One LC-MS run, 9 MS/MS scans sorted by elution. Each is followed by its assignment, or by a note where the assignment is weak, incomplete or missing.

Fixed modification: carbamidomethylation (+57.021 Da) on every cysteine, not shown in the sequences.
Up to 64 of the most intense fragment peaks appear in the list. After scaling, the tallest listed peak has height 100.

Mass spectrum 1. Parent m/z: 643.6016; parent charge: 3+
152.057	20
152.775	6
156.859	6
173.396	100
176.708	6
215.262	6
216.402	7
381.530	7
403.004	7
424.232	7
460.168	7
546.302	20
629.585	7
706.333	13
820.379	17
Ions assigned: 546.302 -> y6, 706.333 -> y7, 820.379 -> y8
Possible identities:
1. MTCESP[+15.9949]GTGATNCGAGVSR: very weak, 30%
2. M[+15.9949]TCESPGTGATNCGAGVSR: very weak, 30%

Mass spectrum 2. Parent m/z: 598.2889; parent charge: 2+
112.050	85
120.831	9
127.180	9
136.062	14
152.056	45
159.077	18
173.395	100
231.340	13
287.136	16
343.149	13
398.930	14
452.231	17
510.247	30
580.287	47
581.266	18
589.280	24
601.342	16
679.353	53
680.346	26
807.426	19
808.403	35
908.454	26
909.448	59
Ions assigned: 159.077 -> b2, 287.136 -> b3, 452.231 -> y3, 510.247 -> y8-H2O^2, 580.287 -> y4, 589.280 -> precursor-H2O^2, 679.353 -> y5, 808.403 -> y6, 909.448 -> y7
Possible identities:
1. TGQTQ[+0.9840]VQNYR: moderate, 80%
2. TGQTQVQ[+0.9840]NYR: very weak, 5%
Species: Ferrimicrobium acidiphilum

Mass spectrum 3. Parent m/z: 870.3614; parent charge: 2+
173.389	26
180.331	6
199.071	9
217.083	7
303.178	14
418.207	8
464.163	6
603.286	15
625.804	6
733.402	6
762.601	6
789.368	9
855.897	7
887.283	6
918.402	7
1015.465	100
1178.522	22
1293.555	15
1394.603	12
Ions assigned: 199.071 -> b2-H2O, 217.083 -> b2, 303.178 -> y3, 418.207 -> y4, 603.286 -> y6, 789.368 -> y7, 918.402 -> y8, 1015.465 -> y9, 1178.522 -> y10, 1293.555 -> y11, 1394.603 -> y12
Possible identities:
1. ESETDYPEWANN[+0.9840]GAR: very strong, 98%
Species: Ferrimicrobium acidiphilum

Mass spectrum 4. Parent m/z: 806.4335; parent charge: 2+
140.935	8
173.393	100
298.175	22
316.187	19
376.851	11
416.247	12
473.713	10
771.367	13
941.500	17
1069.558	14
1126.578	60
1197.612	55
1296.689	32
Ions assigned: 298.175 -> b3-H2O, 316.187 -> b3, 941.500 -> y9, 1069.558 -> y10, 1126.578 -> y11, 1197.612 -> y12, 1296.689 -> y13
Possible identities:
1. TTIVAGQSSYLSSVAK: strong, 90%
Species: Ferrimicrobium acidiphilum

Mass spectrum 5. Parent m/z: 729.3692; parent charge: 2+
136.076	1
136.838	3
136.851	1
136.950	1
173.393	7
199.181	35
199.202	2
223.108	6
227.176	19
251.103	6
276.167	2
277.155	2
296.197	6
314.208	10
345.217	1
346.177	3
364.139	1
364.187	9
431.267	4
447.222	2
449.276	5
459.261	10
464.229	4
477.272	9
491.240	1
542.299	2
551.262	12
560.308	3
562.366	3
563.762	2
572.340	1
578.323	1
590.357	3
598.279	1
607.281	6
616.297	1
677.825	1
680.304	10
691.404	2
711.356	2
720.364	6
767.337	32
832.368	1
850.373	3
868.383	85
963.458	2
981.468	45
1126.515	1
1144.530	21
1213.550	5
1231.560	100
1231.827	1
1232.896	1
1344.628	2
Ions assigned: 136.076 -> Imm-Y, 199.181 -> a2, 223.108 -> int SY-CO, 227.176 -> b2, 251.103 -> int SY, 276.167 -> y2, 277.155 -> int YL, 296.197 -> b3-H2O, 314.208 -> b3, 346.177 -> int ISY-H2O, 364.187 -> int ISY, 449.276 -> a4, 459.261 -> b4-H2O, 464.229 -> y4, 477.272 -> b4, 491.240 -> y9^2, 551.262 -> y5, 563.762 -> y10-H2O^2, 572.340 -> b5-H2O, 590.357 -> b5, 607.281 -> y11-H2O^2, 680.304 -> y6, 691.404 -> b6, 720.364 -> precursor-H2O^2, 767.337 -> y7, 850.373 -> y8-H2O, 868.383 -> y8, 963.458 -> y9-H2O, 981.468 -> y9, 1126.515 -> y10-H2O, 1144.530 -> y10, 1213.550 -> y11-H2O, 1231.560 -> y11
Possible identities:
1. LISYLTSQ[+0.9840]SGMTR: very strong, 99%
Species: Ferrimicrobium acidiphilum

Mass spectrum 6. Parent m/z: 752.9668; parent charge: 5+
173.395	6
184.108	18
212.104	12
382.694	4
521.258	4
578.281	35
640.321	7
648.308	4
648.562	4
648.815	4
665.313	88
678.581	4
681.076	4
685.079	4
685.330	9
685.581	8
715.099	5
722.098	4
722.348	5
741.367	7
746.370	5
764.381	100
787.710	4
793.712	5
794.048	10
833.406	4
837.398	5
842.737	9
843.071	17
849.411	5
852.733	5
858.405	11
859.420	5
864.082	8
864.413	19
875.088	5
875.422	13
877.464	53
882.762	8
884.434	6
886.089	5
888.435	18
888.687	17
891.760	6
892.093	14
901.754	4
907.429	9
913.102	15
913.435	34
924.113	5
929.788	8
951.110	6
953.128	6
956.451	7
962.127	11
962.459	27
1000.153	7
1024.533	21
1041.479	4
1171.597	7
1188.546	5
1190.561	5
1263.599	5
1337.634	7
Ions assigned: 184.108 -> a2, 212.104 -> b2, 382.694 -> y8^2, 521.258 -> y5, 578.281 -> y6, 640.321 -> b13^2, 665.313 -> y7, 685.330 -> y13-NH3^2, 741.367 -> b15^2, 746.370 -> y8-H2O, 764.381 -> y8, 864.082 -> b26^3, 864.413 -> b26^3 M+1, 877.464 -> y9, 913.102 -> b27^3, 913.435 -> b27^3 M+1, 962.127 -> b28^3, 962.459 -> b28^3 M+1, 1024.533 -> y10, 1171.597 -> y11
Possible identities:
1. NPPAGSYHLGTIAMANTGKPHSN[+0.9840]GSQFFIVSGTSGEK: weak, 50%
2. NPPAGSYHLGTIAMAN[+0.9840]TGKPHSNGSQFFIVSGTSGEK: very weak, 10%
3. NPPAGSYHLGTIAMANTGKPHSNGSQ[+0.9840]FFIVSGTSGEK: very weak, 10%

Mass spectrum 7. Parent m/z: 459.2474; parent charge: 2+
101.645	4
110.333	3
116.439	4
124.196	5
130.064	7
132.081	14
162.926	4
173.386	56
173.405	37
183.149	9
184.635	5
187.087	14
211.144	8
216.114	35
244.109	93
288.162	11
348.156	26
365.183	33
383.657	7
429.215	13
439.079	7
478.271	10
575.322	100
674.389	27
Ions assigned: 183.149 -> int PI-CO, 211.144 -> int PI, 216.114 -> a2, 244.109 -> b2, 288.162 -> y4^2, 348.156 -> y2-NH3, 365.183 -> y2, 429.215 -> int PIW[+31.9898], 478.271 -> y3, 575.322 -> y4, 674.389 -> y5
Possible identities:
1. GWVPIW[+31.9898]K: strong, 90%
Species: Ferrimicrobium acidiphilum

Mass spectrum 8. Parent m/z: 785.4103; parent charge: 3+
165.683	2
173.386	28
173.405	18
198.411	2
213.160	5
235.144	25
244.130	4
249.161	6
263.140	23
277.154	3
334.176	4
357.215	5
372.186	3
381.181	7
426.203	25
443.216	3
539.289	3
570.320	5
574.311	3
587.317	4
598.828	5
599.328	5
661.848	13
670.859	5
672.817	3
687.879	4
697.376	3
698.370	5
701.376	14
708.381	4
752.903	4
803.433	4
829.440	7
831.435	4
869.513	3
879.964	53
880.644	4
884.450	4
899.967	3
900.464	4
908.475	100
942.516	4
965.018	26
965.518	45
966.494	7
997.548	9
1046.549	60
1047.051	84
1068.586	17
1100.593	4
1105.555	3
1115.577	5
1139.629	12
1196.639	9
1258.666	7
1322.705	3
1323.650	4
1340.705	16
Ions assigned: 213.160 -> int VL, 235.144 -> a2, 249.161 -> int YL-CO, 263.140 -> b2, 277.154 -> int YL, 334.176 -> int YLG, 426.203 -> b3, 539.289 -> b4, 687.879 -> y12^2, 831.435 -> y15^2, 879.964 -> y16^2, 899.967 -> y17-NH3^2, 900.464 -> y17-NH3^2 M+1, 908.475 -> y17^2, 965.018 -> y18^2, 965.518 -> y18^2 M+1, 1046.549 -> y19^2, 1047.051 -> y19^2 M+1
Possible identities:
1. YVYLGPGTEIRPYTVLGDNAR: strong, 90%
Species: Ferrimicrobium acidiphilum

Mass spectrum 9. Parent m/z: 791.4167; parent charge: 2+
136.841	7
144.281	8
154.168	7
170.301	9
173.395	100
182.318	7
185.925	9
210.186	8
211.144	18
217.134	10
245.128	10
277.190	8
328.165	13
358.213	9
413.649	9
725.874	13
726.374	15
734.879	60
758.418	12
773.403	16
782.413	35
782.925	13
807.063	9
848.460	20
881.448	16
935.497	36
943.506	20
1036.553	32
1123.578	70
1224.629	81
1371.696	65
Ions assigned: 211.144 -> b2, 217.134 -> int PF-CO, 245.128 -> int PF, 358.213 -> b3, 725.874 -> y13-H2O^2, 726.374 -> y13-H2O^2 M+1, 734.879 -> y13^2, 782.413 -> precursor-H2O^2, 848.460 -> y7, 935.497 -> y8, 1036.553 -> y9, 1123.578 -> y10, 1224.629 -> y11, 1371.696 -> y12
Possible identities:
1. LPFTSTSAEFNVLR: very strong, 99%

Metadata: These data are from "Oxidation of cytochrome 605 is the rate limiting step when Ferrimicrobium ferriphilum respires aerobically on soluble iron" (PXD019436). Derived from Ferrimicrobium acidiphilum DSM 19497. The study asks which respiratory proteins let the acidophilic actinobacterium Ferrimicrobium acidiphilum oxidise extracellular ferrous iron, combining in situ absorbance kinetics on intact cells with genomic and proteomic analysis. For the proteome, a single cell pellet was digested and fractionated offline into 12 fractions, each analysed by LC-MS/MS. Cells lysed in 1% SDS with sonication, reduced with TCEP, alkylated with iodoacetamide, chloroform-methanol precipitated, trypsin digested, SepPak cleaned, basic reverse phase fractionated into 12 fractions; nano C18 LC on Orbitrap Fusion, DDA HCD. The peptides come from proteins digested with trypsin. Instrument used: Orbitrap Fusion. Fragmentation used: HCD.